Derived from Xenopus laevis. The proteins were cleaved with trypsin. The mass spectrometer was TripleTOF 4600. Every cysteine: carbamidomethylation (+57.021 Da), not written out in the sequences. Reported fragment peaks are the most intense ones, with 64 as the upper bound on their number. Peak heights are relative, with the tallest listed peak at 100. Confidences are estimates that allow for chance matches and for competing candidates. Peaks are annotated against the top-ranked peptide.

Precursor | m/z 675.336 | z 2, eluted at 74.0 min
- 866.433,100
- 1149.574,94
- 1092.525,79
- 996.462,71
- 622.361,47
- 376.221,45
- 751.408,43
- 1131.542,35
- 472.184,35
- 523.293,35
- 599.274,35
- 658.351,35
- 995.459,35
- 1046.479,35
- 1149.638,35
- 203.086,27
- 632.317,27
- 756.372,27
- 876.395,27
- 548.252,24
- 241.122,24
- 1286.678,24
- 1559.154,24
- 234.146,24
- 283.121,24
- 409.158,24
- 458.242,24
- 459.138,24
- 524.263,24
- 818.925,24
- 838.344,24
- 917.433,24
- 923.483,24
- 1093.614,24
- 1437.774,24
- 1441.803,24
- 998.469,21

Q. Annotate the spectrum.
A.
mz,ion
234.15,y2
376.22,y4
523.29,y5
599.27,b6
622.36,y6
751.41,y7
866.43,y8
995.46,y9
1092.53,y10
1131.54,y11-H2O

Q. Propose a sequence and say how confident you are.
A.
  VTGPEDEVFAASK (prob. 0.99)

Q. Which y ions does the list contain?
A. y2, y4, y5, y6, y7, y8, y9 and y10.

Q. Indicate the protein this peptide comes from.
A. Hypermethylated in cancer 1 protein (hic2.S, A0A8J0UA33), residues 187 to 199; the same sequence is also encoded elsewhere (other genes: 1).

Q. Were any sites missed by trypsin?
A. There are none.

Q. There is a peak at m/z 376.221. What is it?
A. m/z 376.221: y4, the last 4 residues (AASK), charge 1+.